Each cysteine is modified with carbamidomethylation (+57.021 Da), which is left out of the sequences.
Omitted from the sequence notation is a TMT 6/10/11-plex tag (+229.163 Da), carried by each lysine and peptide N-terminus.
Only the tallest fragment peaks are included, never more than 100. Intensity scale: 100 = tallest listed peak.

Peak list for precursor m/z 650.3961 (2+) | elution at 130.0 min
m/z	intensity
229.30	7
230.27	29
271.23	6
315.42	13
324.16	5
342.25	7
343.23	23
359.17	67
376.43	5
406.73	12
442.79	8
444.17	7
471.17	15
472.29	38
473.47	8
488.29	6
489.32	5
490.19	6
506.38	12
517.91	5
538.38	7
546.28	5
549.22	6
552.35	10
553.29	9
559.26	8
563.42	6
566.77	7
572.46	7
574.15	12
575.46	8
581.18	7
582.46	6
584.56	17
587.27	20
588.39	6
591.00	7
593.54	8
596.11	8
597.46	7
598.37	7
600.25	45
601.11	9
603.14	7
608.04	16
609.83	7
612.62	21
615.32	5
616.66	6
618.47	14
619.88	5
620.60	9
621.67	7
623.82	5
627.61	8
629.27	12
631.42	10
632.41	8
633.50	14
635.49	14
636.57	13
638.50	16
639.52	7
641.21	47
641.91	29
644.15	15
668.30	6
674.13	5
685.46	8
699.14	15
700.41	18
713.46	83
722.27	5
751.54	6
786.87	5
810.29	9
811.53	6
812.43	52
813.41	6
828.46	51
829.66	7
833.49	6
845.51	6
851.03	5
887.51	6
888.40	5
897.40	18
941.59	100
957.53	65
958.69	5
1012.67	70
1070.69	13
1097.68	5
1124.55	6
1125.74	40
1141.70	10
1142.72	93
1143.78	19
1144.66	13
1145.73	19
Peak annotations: 271.23 is y2-NH3; 343.23 is b1; 359.17 is y3; 472.29 is b2; 473.47 is b2 isotope; 488.29 is y4; 582.46 is b3-H2O; 587.27 is y5; 588.39 is y5 isotope; 600.25 is b3; 601.11 is b3 isotope; 641.21 is precursor-H2O++; 685.46 is a4; 700.41 is y6; 713.46 is b4; 812.43 is b5; 813.41 is b5 isotope; 828.46 is y7; 829.66 is y7 isotope; 941.59 is b6; 957.53 is y8; 958.69 is y8 isotope; 1012.67 is b7; 1097.68 is a8; 1125.74 is b8
Proposed peptide: LEQLVEALR
How sure: very strong, 99%
Mods: only the fixed ones
Calculated monoisotopic mass: 1298.7761 Da
Mass error: +1.2 ppm
Backbone bonds with an ion: 8 of 8
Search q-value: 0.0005
Precursor neutral mass: 1298.778 Da
Residues whose order the peaks leave open: none

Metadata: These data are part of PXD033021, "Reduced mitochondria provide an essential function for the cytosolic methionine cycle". Sample species: Paratrimastix pyriformis. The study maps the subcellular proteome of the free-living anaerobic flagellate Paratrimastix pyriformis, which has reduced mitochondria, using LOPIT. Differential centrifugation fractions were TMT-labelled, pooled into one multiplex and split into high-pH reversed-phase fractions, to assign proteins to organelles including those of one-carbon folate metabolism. Recorded for this sample: material: cells; tmt channels: differential centrifugation subcellular fractions (LOPIT). Digestion was done with trypsin. Spectra were recorded on Orbitrap Fusion using CID fragmentation. Fragments were measured at unit resolution, so match them within 0.5 m/z.